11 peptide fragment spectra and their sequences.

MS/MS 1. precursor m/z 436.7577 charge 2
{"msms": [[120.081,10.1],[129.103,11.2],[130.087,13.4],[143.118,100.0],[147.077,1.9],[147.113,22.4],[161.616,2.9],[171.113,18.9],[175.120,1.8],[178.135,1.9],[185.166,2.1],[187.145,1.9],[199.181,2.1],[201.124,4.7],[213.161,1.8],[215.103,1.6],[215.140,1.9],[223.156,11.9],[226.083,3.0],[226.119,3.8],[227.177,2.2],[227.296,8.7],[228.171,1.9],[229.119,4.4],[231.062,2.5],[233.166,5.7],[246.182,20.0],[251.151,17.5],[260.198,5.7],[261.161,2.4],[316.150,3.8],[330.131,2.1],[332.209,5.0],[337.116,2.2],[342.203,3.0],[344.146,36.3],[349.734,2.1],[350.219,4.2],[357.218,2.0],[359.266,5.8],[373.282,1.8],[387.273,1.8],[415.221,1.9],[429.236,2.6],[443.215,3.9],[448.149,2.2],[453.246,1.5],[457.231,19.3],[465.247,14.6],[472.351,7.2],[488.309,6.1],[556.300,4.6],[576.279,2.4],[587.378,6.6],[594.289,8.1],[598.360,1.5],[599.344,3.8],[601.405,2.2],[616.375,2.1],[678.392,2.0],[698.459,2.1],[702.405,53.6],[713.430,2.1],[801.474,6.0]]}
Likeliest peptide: AVDDLIVK (99%)
Labelled peaks: y1 +K at 147.113 | y2 +V at 246.182 | y3 +I at 359.266 | y4 +L at 472.351 | y5 +D at 587.378 | y6 +D at 702.405 | y7 +V at 801.474 | b2 +AV at 171.113 | y1-H2O at 129.103 | y1-NH3 at 130.087 | y2-H2O at 228.171 | a2 at 143.118 | int(IV-CO) at 185.166 | int(LI-CO) at 199.181 | int(DL-CO) at 201.124 | int(IV) at 213.161 | int(VD) at 215.103 | int(LI) at 227.177 | int(DL) at 229.119 | int(DD) at 231.062 | int(VDD) at 330.131 | int(DLI) at 342.203 | int(DDL) at 344.146 | int(VDDL) at 443.215 | int(DDLI) at 457.231

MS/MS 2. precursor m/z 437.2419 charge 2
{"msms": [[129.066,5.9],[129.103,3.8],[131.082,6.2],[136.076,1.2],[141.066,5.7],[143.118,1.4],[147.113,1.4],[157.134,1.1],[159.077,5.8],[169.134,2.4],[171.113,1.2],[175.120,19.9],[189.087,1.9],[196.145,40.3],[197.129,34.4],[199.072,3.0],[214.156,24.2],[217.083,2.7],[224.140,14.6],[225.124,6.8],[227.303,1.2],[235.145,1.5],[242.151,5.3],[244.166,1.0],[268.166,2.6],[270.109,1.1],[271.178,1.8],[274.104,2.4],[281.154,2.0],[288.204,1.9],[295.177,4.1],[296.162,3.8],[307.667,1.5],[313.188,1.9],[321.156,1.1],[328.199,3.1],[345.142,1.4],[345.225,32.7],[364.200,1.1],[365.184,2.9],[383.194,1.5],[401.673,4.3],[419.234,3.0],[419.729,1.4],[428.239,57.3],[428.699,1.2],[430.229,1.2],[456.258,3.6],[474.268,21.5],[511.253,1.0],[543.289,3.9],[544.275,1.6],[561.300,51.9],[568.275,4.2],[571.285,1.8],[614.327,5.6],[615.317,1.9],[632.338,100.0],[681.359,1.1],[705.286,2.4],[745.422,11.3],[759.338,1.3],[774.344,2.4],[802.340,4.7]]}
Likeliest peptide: QLASEGIR (99%)
Labelled peaks: y1 +R at 175.120 | y2 +I at 288.204 | y3 +G at 345.225 | y4 +E at 474.268 | y5 +S at 561.300 | y5(2+) at 281.154 | y6 +A at 632.338 | y7 +L at 745.422 | b2 +QL at 242.151 | b3 +A at 313.188 | y2-NH3 at 271.178 | y3-NH3 at 328.199 | y4-H2O at 456.258 | y5-H2O at 543.289 | y5-NH3 at 544.275 | y6-H2O at 614.327 | y6-NH3 at 615.317 | y6-H2O(2+) at 307.667 | b2-H2O at 224.140 | b2-NH3 at 225.124 | b3-H2O at 295.177 | b3-NH3 at 296.162 | b4-NH3 at 383.194 | b5-H2O at 511.253 | b6-H2O at 568.275 | b7-H2O at 681.359 | a2 at 214.156 | precursor-H2O(2+) at 428.239 | int(AS-CO) at 131.082 | int(AS-H2O) at 141.066 | int(GI-CO) at 143.118 | int(AS) at 159.077 | int(GI) at 171.113 | int(SE-CO) at 189.087 | int(SE-H2O) at 199.072 | int(SE) at 217.083 | int(SEG) at 274.104 | int(ASEG) at 345.142

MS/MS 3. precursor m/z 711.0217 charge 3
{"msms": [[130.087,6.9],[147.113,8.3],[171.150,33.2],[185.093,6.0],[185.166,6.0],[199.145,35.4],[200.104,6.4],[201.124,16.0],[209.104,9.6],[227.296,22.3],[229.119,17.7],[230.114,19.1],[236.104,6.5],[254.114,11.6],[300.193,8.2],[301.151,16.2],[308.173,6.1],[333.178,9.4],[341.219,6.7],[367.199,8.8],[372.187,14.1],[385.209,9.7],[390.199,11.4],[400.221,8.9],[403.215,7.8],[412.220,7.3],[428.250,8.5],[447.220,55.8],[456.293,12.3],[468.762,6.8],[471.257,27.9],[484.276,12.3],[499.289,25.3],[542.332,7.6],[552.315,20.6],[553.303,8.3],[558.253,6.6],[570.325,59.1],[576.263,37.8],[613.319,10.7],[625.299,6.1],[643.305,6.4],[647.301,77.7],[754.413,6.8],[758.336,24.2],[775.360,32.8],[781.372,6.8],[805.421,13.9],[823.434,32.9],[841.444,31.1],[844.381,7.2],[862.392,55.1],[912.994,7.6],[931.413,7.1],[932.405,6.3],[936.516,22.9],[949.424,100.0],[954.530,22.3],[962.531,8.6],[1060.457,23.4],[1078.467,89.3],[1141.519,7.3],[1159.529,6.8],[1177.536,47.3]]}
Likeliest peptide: VVTQAAPSSIVESSQAEGGGEK (99%)
Labelled peaks: y1 +K at 147.113 | y3 +GE at 333.178 | y4 +G at 390.199 | y5 +G at 447.220 | y6 +E at 576.263 | y7 +A at 647.301 | y8 +Q at 775.360 | y9 +S at 862.392 | y10 +S at 949.424 | y11 +E at 1078.467 | y12 +V at 1177.536 | y16(2+) at 781.372 | b2 +VV at 199.145 | b3 +T at 300.193 | b4 +Q at 428.250 | b5 +A at 499.289 | b6 +A at 570.325 | b8 +PS at 754.413 | b9 +S at 841.444 | b10 +I at 954.530 | y1-NH3 at 130.087 | y4-H2O at 372.187 | y6-H2O at 558.253 | y8-NH3 at 758.336 | y9-H2O at 844.381 | y10-H2O at 931.413 | y10-NH3 at 932.405 | y11-H2O at 1060.457 | y12-H2O at 1159.529 | b6-H2O at 552.315 | b6-NH3 at 553.303 | b9-H2O at 823.434 | b10-H2O at 936.516 | a2 at 171.150 | a6 at 542.332 | int(PS) at 185.093 | int(QA) at 200.104 | int(VT) at 201.124 | int(VE) at 229.119 | int(TQ) at 230.114 | int(TQA) at 301.151 | int(PSSI) at 385.209 | int(VTQA) at 400.221 | int(PSSIV) at 484.276 | int(PSSIVE) at 613.319

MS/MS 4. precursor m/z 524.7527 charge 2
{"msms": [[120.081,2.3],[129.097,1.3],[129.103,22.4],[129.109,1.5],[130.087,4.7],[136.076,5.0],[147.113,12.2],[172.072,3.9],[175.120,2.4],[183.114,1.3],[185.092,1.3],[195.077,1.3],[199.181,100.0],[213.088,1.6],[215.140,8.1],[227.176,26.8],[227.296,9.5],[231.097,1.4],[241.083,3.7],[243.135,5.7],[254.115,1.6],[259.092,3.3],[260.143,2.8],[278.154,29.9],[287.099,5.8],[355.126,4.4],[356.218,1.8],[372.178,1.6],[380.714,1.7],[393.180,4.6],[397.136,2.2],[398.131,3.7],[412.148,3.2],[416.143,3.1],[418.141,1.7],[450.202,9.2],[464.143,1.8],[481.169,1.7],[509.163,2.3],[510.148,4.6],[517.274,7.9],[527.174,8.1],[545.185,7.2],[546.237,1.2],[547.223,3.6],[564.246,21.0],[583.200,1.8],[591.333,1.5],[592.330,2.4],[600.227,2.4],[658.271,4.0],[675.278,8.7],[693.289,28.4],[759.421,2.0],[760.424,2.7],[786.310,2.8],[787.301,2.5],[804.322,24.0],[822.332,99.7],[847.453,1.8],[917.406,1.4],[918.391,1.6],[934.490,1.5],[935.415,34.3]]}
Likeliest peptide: LLEENGDMK (99%)
Labelled peaks: y1 +K at 147.113 | y2 +M at 278.154 | y3 +D at 393.180 | y4 +G at 450.202 | y5 +N at 564.246 | y6 +E at 693.289 | y7 +E at 822.332 | y8 +L at 935.415 | b2 +LL at 227.176 | b3 +E at 356.218 | y1-H2O at 129.103 | y1-NH3 at 130.087 | y2-H2O at 260.143 | y5-H2O at 546.237 | y5-NH3 at 547.223 | y6-H2O at 675.278 | y7-H2O at 804.322 | y8-H2O at 917.406 | y8-NH3 at 918.391 | a2 at 199.181 | int(NG) at 172.072 | int(LE-CO) at 215.140 | int(EE-CO) at 231.097 | int(EE-H2O) at 241.083 | int(LE) at 243.135 | int(EE) at 259.092 | int(NGD) at 287.099 | int(LEE) at 372.178 | int(ENGD) at 416.143 | int(NGDM) at 418.141

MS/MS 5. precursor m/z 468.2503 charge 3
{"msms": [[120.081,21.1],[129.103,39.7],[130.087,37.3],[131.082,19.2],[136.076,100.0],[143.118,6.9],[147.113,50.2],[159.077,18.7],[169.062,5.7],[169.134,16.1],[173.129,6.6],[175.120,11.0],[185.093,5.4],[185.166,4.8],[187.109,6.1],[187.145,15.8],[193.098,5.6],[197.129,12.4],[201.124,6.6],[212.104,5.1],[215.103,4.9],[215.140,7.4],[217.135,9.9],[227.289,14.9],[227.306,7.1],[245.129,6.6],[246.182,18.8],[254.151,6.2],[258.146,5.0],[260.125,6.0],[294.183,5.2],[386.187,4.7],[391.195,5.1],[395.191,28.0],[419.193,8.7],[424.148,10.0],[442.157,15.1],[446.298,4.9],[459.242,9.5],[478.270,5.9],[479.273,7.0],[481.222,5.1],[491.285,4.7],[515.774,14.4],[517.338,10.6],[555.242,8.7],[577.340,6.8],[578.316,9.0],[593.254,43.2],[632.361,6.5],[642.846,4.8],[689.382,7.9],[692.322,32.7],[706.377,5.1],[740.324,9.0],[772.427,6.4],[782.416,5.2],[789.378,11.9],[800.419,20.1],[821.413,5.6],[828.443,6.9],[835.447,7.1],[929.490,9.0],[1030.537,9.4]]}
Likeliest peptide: TGTLTTNHMTVVK (99%)
Labelled peaks: y1 +K at 147.113 | y2 +V at 246.182 | y3(2+) +V at 173.129 | y4 +T at 446.298 | y5 +M at 577.340 | y7 +NH at 828.443 | y8 +T at 929.490 | y9 +T at 1030.537 | y9(2+) at 515.774 | b2 +TG at 159.077 | b3 +T at 260.125 | y1-H2O at 129.103 | y1-NH3 at 130.087 | y4-NH3(2+) at 215.140 | a2 at 131.082

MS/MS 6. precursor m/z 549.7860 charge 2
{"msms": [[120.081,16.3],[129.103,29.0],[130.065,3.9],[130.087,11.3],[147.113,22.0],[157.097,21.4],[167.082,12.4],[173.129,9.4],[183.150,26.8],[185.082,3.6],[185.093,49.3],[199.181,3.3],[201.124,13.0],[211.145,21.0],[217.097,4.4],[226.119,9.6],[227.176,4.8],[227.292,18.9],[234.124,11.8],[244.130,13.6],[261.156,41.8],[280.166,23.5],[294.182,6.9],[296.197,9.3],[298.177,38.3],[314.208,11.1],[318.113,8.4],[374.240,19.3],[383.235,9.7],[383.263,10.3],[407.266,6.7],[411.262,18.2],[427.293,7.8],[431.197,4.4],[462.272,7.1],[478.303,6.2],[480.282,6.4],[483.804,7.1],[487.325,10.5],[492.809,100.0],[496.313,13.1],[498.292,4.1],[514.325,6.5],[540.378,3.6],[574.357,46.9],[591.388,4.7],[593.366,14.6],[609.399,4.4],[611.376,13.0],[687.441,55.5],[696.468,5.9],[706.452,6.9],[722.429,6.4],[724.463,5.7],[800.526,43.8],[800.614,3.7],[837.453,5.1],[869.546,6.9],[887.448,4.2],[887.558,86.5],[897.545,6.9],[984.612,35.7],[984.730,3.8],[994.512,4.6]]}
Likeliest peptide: NFDMAIIFK (90%)
Labelled peaks: y1 +K at 147.113 | y2 +F at 294.182 | y3 +I at 407.266 | y5 +AI at 591.388 | y5(2+) at 296.197 | y6 +M at 722.429 | y7 +D at 837.453 | y1-H2O at 129.103 | y1-NH3 at 130.087 | y5-NH3 at 574.357 | a2 at 234.124 | immonium F at 120.081

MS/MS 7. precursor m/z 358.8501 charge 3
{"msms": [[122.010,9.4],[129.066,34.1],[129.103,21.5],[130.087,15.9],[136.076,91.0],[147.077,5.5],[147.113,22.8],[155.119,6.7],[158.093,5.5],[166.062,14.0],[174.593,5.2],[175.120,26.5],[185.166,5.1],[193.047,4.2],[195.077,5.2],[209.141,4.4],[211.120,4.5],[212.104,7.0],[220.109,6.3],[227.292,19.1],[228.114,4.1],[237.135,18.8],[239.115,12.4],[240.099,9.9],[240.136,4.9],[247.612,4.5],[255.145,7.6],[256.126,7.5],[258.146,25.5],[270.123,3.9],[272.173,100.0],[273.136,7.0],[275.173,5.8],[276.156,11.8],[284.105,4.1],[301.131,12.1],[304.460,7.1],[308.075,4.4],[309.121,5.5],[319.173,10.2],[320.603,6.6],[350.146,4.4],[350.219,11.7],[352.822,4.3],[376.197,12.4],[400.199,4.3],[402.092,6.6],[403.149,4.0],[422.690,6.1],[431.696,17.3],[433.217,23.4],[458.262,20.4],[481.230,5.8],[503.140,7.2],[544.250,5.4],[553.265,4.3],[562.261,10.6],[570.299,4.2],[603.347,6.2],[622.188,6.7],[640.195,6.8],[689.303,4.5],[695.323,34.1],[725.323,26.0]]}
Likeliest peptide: LVHYEGGGSR (99%)
Labelled peaks: y1 +R at 175.120 | y3 +GS at 319.173 | y4 +G at 376.197 | y5 +G at 433.217 | y6 +E at 562.261 | y7 +Y at 725.323 | y8(2+) +H at 431.696 | y9(2+) +V at 481.230 | b3 +LVH at 350.219 | y1-NH3 at 158.093 | y6-H2O at 544.250 | y8-H2O(2+) at 422.690 | a2 at 185.166 | int(VHY) at 400.199 | immonium Y at 136.076

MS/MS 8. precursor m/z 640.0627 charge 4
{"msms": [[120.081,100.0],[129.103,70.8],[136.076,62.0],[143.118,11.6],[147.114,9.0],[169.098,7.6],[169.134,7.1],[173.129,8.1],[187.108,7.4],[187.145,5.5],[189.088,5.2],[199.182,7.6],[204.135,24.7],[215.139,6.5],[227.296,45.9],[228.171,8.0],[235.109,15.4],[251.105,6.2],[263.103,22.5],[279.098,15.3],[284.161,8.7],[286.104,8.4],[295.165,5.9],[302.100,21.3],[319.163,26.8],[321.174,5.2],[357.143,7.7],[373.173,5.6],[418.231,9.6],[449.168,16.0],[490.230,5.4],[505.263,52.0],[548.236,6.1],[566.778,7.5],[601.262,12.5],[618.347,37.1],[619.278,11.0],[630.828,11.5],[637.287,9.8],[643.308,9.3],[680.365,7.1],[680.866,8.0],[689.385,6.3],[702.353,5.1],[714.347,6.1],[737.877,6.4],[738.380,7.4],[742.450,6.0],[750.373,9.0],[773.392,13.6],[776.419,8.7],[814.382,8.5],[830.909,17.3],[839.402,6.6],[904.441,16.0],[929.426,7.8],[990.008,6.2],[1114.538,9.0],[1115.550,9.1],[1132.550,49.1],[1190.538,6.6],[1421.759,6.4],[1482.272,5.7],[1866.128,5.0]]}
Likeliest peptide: YDSTLGIFDADVKPSGDSALSVDGK (99%)
Labelled peaks: y1 +K at 147.114 | y2 +G at 204.135 | y3 +D at 319.163 | y4 +V at 418.231 | y5 +S at 505.263 | y6 +L at 618.347 | y7 +A at 689.385 | y8 +S at 776.419 | y12 at 1132.550 | y12(2+) at 566.778 | y13(2+) +K at 630.828 | y14(2+) +V at 680.365 | y15(2+) +D at 737.877 | y16(2+) +A at 773.392 | y17(2+) +D at 830.909 | y18(2+) +F at 904.441 | b2 +YD at 279.098 | b6 at 637.287 | b7 +I at 750.373 | y1-H2O at 129.103 | y2-NH3 at 187.108 | y12-H2O at 1114.538 | b4-H2O at 449.168 | b6-H2O at 619.278 | a2 at 251.105 | int(TL-CO) at 187.145 | int(ST) at 189.088 | int(TL) at 215.139 | int(VK) at 228.171 | int(FD-CO) at 235.109 | int(FD) at 263.103 | int(DAD) at 302.100 | int(PSGD) at 357.143 | immonium F at 120.081 | immonium Y at 136.076 | y14(2+) isotope at 680.866 | y15(2+) isotope at 738.380 | y12-H2O isotope at 1115.550

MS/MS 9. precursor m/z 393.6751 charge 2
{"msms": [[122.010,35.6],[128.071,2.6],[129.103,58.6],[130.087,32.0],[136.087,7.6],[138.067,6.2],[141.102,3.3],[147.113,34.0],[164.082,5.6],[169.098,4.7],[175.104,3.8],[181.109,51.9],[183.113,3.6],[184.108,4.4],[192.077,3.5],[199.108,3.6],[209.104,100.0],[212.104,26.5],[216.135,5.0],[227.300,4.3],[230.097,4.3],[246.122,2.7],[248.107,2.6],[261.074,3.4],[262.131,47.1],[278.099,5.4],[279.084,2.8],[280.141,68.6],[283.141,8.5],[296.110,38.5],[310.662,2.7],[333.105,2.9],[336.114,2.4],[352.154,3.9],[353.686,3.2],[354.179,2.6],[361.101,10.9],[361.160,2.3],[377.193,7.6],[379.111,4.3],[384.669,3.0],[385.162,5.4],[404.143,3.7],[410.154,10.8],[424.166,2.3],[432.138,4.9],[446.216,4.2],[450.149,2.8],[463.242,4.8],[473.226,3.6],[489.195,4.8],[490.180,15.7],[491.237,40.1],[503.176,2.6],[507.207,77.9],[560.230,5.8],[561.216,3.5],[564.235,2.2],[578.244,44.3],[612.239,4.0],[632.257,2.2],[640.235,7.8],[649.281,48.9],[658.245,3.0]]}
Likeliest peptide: HAAPNC[+45.9877]K (90%)
Labelled peaks: y1 +K at 147.113 | y2 +C[+45.9877] at 296.110 | y3 +N at 410.154 | y4 +P at 507.207 | y5 +A at 578.244 | y6 +A at 649.281 | b2 +HA at 209.104 | b3 +A at 280.141 | b4 +P at 377.193 | b5 +N at 491.237 | b5(2+) at 246.122 | b6 +C[+45.9877] at 640.235 | y1-H2O at 129.103 | y1-NH3 at 130.087 | y2-H2O at 278.099 | y2-NH3 at 279.084 | y4-H2O at 489.195 | y4-NH3 at 490.180 | y5-NH3 at 561.216 | y6-NH3 at 632.257 | b3-H2O at 262.131 | b5-H2O at 473.226 | a2 at 181.109 | a5 at 463.242 | a6 at 612.239 | precursor-H2O(2+) at 384.669 | precursor-NH3(2+) at 385.162 | int(AP-CO) at 141.102 | int(AP) at 169.098 | int(PN-CO) at 184.108 | int(PN) at 212.104 | int(APN) at 283.141 | int(AAPN) at 354.179 | int(PNC[+45.9877]) at 361.101 | int(APNC[+45.9877]) at 432.138

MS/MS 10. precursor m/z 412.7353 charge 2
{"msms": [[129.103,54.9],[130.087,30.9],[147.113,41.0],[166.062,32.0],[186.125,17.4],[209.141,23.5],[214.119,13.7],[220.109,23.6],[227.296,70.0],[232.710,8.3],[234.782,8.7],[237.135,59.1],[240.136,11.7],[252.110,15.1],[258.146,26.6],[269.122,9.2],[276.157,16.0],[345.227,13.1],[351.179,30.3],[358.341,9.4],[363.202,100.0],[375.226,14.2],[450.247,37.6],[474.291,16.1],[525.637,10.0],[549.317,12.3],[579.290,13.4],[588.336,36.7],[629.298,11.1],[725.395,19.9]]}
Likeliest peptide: VHNVVEK (99%)
Labelled peaks: y1 +K at 147.113 | y2 +E at 276.157 | y3 +V at 375.226 | y4 +V at 474.291 | y5 +N at 588.336 | y6 +H at 725.395 | y6(2+) at 363.202 | b2 +VH at 237.135 | b3 +N at 351.179 | b4 +V at 450.247 | b5 +V at 549.317 | y1-H2O at 129.103 | y1-NH3 at 130.087 | y2-H2O at 258.146 | a2 at 209.141 | int(NV-CO) at 186.125 | int(NV) at 214.119 | int(HN) at 252.110

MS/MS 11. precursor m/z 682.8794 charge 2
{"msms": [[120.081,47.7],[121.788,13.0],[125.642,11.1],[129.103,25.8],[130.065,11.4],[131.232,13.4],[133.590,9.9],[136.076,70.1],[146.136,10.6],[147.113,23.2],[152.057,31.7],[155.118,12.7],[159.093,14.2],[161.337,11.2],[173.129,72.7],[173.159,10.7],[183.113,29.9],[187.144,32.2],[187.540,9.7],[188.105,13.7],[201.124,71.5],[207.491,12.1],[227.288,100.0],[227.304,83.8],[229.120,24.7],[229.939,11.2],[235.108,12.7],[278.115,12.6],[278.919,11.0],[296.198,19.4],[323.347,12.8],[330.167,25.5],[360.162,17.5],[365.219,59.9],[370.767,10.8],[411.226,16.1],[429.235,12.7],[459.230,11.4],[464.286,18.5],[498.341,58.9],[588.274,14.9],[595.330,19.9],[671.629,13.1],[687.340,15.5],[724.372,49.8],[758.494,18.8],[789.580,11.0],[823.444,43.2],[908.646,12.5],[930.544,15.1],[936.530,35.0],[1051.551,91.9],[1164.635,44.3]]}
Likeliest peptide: VTIDLVEMVFAK (99%)
Labelled peaks: y1 +K at 147.113 | y3 +FA at 365.219 | y4 +V at 464.286 | y5 +M at 595.330 | y6 +E at 724.372 | y7 +V at 823.444 | y8 +L at 936.530 | y9 +D at 1051.551 | y10 +I at 1164.635 | b2 +VT at 201.124 | b4 +ID at 429.235 | y1-H2O at 129.103 | b2-H2O at 183.113 | b3-H2O at 296.198 | b4-H2O at 411.226 | a2 at 173.129 | int(ID) at 229.120 | int(TID) at 330.167 | int(VEM) at 360.162 | int(VEMV) at 459.230 | immonium F at 120.081

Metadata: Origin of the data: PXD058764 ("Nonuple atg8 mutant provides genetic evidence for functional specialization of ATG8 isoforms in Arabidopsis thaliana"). This one is from Arabidopsis thaliana. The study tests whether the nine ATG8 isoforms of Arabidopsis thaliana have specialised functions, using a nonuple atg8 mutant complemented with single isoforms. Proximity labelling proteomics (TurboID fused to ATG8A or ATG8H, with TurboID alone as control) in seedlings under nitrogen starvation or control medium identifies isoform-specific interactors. Conditions of this sample: strain: Col-0; material: seedlings, 7-day-old; extract: streptavidin pull-down of biotinylated proteins, on-bead trypsin digest. Digestion: trypsin. Acquisition details: instrument Orbitrap Exploris 480, fragmentation HCD.